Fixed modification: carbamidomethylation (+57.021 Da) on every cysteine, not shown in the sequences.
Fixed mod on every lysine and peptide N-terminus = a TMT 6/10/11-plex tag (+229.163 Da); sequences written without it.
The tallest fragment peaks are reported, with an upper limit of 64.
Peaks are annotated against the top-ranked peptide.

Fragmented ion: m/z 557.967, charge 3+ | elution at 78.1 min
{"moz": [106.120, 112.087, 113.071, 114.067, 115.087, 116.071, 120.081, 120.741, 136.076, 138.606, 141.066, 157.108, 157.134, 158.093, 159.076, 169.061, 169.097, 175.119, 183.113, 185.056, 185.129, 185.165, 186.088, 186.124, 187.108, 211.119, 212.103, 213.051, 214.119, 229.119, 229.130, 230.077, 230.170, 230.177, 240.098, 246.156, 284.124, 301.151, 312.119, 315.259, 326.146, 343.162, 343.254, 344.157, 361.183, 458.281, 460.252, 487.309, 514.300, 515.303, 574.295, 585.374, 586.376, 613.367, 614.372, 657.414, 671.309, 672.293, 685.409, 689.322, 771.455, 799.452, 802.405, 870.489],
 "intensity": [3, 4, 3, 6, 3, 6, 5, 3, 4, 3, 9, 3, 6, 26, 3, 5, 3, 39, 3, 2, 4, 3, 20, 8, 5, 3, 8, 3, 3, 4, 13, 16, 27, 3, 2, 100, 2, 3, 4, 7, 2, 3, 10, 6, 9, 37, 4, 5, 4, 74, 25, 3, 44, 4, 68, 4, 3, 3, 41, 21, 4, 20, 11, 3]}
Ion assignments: [(175.119, "y1"), (246.156, "y2"), (361.183, "y3"), (460.252, "y4"), (574.295, "y5"), (689.322, "y6"), (802.405, "y7"), (343.254, "b1"), (458.281, "b2"), (515.303, "b3"), (614.372, "b4"), (685.409, "b5"), (799.452, "b6"), (870.489, "b7"), (157.108, "y1-H2O"), (158.093, "y1-NH3"), (229.130, "y2-NH3"), (344.157, "y3-NH3"), (671.309, "y6-H2O"), (672.293, "y6-NH3"), (315.259, "a1"), (487.309, "a3"), (586.376, "a4"), (657.414, "a5"), (771.455, "a6"), (157.134, "int AL-CO"), (185.129, "int AL"), (186.088, "int AN"), (186.124, "int NV-CO"), (214.119, "int NV"), (229.119, "int LD"), (230.077, "int DN"), (343.162, "int LDN"), (112.087, "Imm-R-NH3"), (230.170, "tag ion")]
Likeliest peptide: LDGVANALDNVDAR
How sure: 0.99
Modified residues: only the fixed ones | Molecular formula: C67[13C]4H119N20[15N]O25 | Calculated monoisotopic mass: 1670.8791 Da | Matched intensity: 86% | Bonds covered: 13 of 13 | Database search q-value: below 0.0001 | Organism: Drosophila melanogaster | Neutral mass: 1670.879 Da | Stretches of unproven order: none

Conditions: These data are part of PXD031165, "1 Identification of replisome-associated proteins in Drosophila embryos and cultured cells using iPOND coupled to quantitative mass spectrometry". The sample originates from Drosophila melanogaster. Sample details: material: whole embryos; time: 3-5 h after egg laying (post-MZT); extract: iPOND streptavidin pull-down of EdU-labelled nascent chromatin; multiplexed conditions: EdU pulse and thymidine chase replicates. Protease: trypsin. The fragments were produced by HCD.